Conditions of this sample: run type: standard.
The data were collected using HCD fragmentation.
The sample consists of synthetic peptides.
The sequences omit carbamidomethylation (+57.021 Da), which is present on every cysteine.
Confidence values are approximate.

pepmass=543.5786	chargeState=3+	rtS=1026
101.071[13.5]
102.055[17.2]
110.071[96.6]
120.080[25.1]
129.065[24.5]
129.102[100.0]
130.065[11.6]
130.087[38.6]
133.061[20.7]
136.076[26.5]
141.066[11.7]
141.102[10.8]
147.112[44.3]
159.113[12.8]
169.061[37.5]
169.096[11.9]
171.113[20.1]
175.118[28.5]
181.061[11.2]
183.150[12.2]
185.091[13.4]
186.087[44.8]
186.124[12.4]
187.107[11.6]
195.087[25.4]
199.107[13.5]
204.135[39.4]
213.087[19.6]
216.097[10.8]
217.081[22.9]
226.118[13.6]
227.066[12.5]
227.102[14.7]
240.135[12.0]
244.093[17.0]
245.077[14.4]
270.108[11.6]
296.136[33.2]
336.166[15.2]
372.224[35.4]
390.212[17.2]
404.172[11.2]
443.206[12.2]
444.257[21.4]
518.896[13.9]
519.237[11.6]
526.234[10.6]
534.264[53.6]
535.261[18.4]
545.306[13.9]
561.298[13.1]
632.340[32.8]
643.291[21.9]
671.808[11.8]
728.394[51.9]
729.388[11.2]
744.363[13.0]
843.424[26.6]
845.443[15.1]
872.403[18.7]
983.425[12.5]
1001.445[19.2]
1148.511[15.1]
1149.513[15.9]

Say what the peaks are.
147.112 y1 +K, 204.135 y2 +G, 390.212 y3 +W, 534.264 y5 +GS, 336.166 y6++ +H, 872.403 y9 +GSG, 1001.445 y10 +E, 1148.511 y11 +F, 643.291 y12++ +H, 671.808 y13++ +G, 186.087 b2 +GQ, 129.102 y1-H2O, 130.087 y1-NH3, 186.124 y2-H2O, 187.107 y2-NH3, 983.425 y10-H2O, 169.061 b2-NH3, 270.108 b3-NH3, 296.136 TGH internal, 443.206 TGHF internal, 101.071 Q immonium, 102.055 E immonium, 110.071 H immonium, 120.080 F immonium, 1149.513 y11 isotope

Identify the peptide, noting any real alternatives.
GQTGHFEGSGHGSWGK
Assignment confidence: 99%